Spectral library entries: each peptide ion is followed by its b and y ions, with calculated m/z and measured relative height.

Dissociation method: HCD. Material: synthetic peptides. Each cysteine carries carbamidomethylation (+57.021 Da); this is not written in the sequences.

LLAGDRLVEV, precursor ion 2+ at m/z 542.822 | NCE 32
(118.086,6) = y1, (227.175,18) = b2, (298.213,2) = b3, (615.382,4) = y5, (626.362,2) = b6, (730.409,3) = y6, (739.446,3) = b7, (787.431,20) = y7,
(838.515,9) = b8, (858.468,100) = y8, (967.557,6) = b9, (971.552,14) = y9

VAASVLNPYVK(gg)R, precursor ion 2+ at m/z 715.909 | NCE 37
(171.113,33) = b2, (175.119,22) = y1, (242.150,24) = b3, (329.182,15) = b4, (417.257,7) = y2, (428.250,3) = b5, (516.325,5) = y3, (679.389,10) = y4,
(776.441,100) = y5, (890.484,63) = y6, (1003.568,65) = y7, (1102.637,18) = y8, (1189.669,16) = y9, (1331.743,3) = y11

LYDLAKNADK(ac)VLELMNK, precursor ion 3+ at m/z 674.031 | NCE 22
(147.113,2) = y1, (261.156,8) = y2, (277.155,15) = b2, (374.207,6) = y6^2, (392.182,12) = b3, (502.756,2) = b9^2, (505.280,11) = y4, (587.809,41) = b10^2,
(634.323,21) = y5, (637.343,27) = b11^2, (693.885,10) = b12^2, (722.895,7) = y12^2, (747.407,37) = y6, (758.406,36) = b13^2, (814.948,21) = b14^2, (846.475,15) = y7,
(872.469,100) = y15^2, (954.001,15) = y16^2, (1016.581,3) = y8, (1174.610,7) = b10, (1273.679,3) = b11

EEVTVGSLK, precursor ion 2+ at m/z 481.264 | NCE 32
(147.113,15) = y1, (259.092,27) = b2, (260.197,13) = y2, (302.687,2) = y6^2, (347.229,10) = y3, (352.221,3) = y7^2, (358.161,2) = b3, (404.250,82) = y4,
(503.319,50) = y5, (604.366,100) = y6, (703.435,44) = y7, (832.477,4) = y8

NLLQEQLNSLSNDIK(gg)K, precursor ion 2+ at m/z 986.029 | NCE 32
(147.113,16) = y1, (228.134,98) = b2, (341.218,100) = b3, (389.251,65) = y2, (502.335,30) = y3, (598.320,24) = b5, (617.362,19) = y4, (726.378,18) = b6,
(731.405,30) = y5, (818.437,75) = y6, (872.465,19) = y14^2, (931.521,33) = y7, (953.505,10) = b8, (1018.553,54) = y8, (1132.596,87) = y9, (1245.680,56) = y10,
(1373.738,23) = y11, (1502.781,48) = y12, (1630.839,18) = y13

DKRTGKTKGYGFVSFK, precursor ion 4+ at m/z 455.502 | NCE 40
(147.113,96) = y1, (200.619,3) = b3^2, (240.644,2) = y4^2, (244.129,4) = b2, (294.181,60) = y2, (324.858,2) = b9^3, (343.701,10) = b6^2, (379.212,3) = b10^3,
(381.213,100) = y3, (394.225,8) = b7^2, (398.219,4) = b11^3, (400.230,11) = b3, (447.242,5) = b12^3, (458.272,7) = b8^2, (480.282,46) = y4, (486.783,11) = b9^2,
(501.278,3) = b4, (558.299,8) = b5, (568.315,9) = b10^2, (596.825,25) = b11^2, (627.350,8) = y5, (670.359,38) = b12^2, (684.372,16) = y6, (686.394,12) = b6,
(719.894,6) = b13^2, (787.442,3) = b7, (847.435,2) = y7, (904.456,4) = y8, (915.537,4) = b8, (972.559,4) = b9

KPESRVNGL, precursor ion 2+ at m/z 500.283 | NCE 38
(132.102,2) = y1, (189.123,2) = y2, (226.155,3) = b2, (434.735,1) = b8^2, (436.235,11) = y8^2, (645.368,26) = y6, (774.410,26) = y7, (871.463,100) = y8

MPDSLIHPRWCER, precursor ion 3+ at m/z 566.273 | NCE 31
(175.119,7) = y1, (229.101,2) = b2, (344.127,1) = b3, (452.216,9) = y6^2, (520.746,13) = y7^2, (577.288,15) = y8^2, (633.830,9) = y9^2, (677.346,54) = y10^2,
(734.859,70) = y11^2, (783.386,100) = y12^2

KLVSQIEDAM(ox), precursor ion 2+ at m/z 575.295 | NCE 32
(166.053,100) = y1, (237.090,34) = y2, (242.186,5) = b2, (335.218,1) = b6^2, (341.255,22) = b3, (352.117,9) = y3, (481.160,3) = y4, (556.345,15) = b5,
(594.244,5) = y5, (669.429,15) = b6, (798.472,9) = b7, (913.499,25) = b8, (984.536,15) = b9

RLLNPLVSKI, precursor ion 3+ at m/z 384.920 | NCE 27
(132.102,2) = y1, (249.163,2) = b4^2, (260.197,12) = y2, (270.192,10) = b2, (297.690,2) = b5^2, (328.721,9) = y6^2, (347.229,14) = y3, (383.277,14) = b3,
(446.297,28) = y4, (497.319,100) = b4, (559.381,7) = y5, (656.434,3) = y6, (707.456,2) = b6

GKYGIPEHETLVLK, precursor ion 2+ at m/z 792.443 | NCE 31
(147.113,10) = y1, (186.124,18) = b2, (260.197,14) = y2, (349.187,11) = b3, (359.265,3) = y3, (406.208,11) = b4, (472.349,2) = y4, (519.293,35) = b5,
(533.301,14) = y9^2, (556.772,4) = b10^2, (573.397,6) = y5, (589.843,1) = y10^2, (613.314,6) = b11^2, (618.353,2) = y11^2, (662.848,10) = b12^2, (699.885,13) = y12^2,
(702.440,3) = y6, (719.390,4) = b13^2, (839.499,7) = y7, (968.541,3) = y8, (1011.489,2) = b9, (1065.594,100) = y9, (1112.537,2) = b10, (1178.678,2) = y10,
(1225.621,4) = b11, (1235.699,12) = y11, (1324.690,10) = b12, (1398.763,7) = y12, (1437.774,3) = b13

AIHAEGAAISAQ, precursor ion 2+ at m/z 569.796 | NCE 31
(147.076,100) = y1, (185.128,2) = b2, (218.114,42) = y2, (305.146,16) = y3, (322.187,13) = b3, (361.185,3) = b8^2, (393.224,7) = b4, (417.727,2) = b9^2,
(418.230,5) = y4, (461.243,5) = b10^2, (522.267,9) = b5, (579.289,9) = b6, (650.326,33) = b7, (721.363,79) = b8, (817.405,3) = y9, (834.447,34) = b9,
(921.479,14) = b10, (992.516,7) = b11